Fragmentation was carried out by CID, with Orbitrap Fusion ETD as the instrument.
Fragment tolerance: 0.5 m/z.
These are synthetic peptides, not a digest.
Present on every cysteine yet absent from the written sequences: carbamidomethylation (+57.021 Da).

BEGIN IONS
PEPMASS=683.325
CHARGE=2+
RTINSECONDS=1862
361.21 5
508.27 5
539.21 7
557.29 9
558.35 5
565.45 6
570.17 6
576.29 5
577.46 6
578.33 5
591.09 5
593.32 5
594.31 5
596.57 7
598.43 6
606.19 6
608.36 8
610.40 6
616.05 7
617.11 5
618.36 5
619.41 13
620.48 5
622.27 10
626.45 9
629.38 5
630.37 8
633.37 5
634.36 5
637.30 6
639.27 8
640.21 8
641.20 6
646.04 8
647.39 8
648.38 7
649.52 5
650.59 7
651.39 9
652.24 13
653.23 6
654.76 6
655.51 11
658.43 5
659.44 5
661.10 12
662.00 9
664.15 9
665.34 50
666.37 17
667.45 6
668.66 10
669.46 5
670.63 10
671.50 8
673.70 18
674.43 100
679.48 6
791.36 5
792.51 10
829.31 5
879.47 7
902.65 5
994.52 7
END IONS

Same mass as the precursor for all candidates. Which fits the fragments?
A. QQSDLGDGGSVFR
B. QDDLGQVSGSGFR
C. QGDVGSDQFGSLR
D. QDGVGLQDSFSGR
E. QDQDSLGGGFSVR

(E)

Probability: 99%
Identified fragments:
361.21,y3
508.27,y4
565.45,y5
622.27,y6
679.48,y7
792.51,y8
879.47,y9
994.52,y10
619.41,y12^2
557.29,b5-17
674.43,p-18^2